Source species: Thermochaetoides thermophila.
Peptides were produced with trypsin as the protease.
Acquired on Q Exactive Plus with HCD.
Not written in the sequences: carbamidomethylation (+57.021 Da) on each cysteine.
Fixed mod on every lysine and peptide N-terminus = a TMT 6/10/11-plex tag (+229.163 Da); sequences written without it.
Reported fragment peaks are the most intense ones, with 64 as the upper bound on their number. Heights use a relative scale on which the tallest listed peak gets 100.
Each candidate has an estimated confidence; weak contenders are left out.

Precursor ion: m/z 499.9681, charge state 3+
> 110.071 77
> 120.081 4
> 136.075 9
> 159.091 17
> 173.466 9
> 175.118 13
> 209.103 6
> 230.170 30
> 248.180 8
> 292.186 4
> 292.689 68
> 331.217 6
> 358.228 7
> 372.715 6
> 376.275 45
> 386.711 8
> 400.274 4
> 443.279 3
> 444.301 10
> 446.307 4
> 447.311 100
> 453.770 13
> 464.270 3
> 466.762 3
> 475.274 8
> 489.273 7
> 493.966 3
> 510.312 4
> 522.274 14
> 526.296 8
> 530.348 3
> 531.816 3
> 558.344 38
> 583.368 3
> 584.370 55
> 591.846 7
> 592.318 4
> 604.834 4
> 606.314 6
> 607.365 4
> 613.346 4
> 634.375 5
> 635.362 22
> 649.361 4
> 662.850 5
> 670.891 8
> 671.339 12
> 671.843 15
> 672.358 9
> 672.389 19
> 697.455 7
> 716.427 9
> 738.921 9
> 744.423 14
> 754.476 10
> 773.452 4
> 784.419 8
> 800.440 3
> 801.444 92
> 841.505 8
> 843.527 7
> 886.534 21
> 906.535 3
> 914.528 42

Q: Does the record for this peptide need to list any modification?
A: The answer is no.

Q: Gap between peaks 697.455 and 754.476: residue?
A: Spacing 57.021 -> glycine (G), residue mass 57.021.

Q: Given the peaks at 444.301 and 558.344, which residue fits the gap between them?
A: The residue mass of asparagine (N) is 114.043, which matches the gap of 114.043.

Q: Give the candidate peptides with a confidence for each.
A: TLNWGIHAK
Confidence: 99%

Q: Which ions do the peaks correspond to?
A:
y1 376.275
y2 447.311
y3 584.370
y3^2+ 292.689
y4 697.455
y5 754.476
b1 331.217
b2 444.301
b3 558.344
b4 744.423
b5 801.444
b6 914.528
b7^2+ 526.296
b5-17 784.419
a3 530.348
a4 716.427
a5 773.452
a6 886.534
precursor-18^3+ 493.966
internal HA 209.103
imm(H) 110.071
imm(W) 159.091
cleaved tag 230.170

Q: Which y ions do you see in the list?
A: y1, y2, y3, y4 and y5.

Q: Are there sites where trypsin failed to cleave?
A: None.

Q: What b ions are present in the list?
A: b1, b2, b3, b4, b5, b6 and b7.